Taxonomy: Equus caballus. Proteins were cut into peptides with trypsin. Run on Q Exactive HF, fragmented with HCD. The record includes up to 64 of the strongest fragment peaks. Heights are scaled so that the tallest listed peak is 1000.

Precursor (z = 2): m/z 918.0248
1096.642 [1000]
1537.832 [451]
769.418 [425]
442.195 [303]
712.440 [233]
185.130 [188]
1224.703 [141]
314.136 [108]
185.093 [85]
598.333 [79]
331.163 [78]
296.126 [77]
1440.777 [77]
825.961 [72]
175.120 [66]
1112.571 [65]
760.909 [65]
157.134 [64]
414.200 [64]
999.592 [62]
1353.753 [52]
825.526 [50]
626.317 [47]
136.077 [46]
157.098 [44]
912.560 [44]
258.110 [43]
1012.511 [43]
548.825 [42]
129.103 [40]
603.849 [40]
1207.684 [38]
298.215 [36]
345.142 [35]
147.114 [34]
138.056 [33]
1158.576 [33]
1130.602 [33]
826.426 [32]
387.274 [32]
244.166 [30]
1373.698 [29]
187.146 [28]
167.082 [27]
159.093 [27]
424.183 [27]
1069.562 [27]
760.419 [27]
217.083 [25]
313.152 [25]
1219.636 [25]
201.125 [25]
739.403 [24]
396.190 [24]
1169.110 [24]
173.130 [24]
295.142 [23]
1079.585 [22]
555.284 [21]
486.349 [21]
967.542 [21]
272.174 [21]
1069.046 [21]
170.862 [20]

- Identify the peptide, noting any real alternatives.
  ALIPSEQPSSLPEVVLR (secure)

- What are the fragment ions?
  int. PS-CO (157.098) | a2 (157.134) | int. PS-H2O (167.082) | int. SL-CO (173.130) | y1 (175.120) | int. PS (185.093) | b2 (185.130) | int. SL (201.125) | int. SE (217.083) | int. EQ (258.110) | int. QPS-H2O (295.142) | int. PSE-H2O (296.126) | b3 (298.215) | int. QPS (313.152) | int. PSE (314.136) | int. SEQ (345.142) | y3 (387.274) | int. PSEQ (442.195) | y10++ (548.825) | y11-H2O++ (603.849) | y6 (712.440) | b7 (739.403) | y14-H2O++ (760.419) | y14-NH3++ (760.909) | y14++ (769.418) | y7 (825.526) | y15++ (825.961) | y8 (912.560) | y9 (999.592) | y10 (1096.642) | y11-NH3 (1207.684) | y11 (1224.703) | y12 (1353.753) | y13 (1440.777) | y14 (1537.832)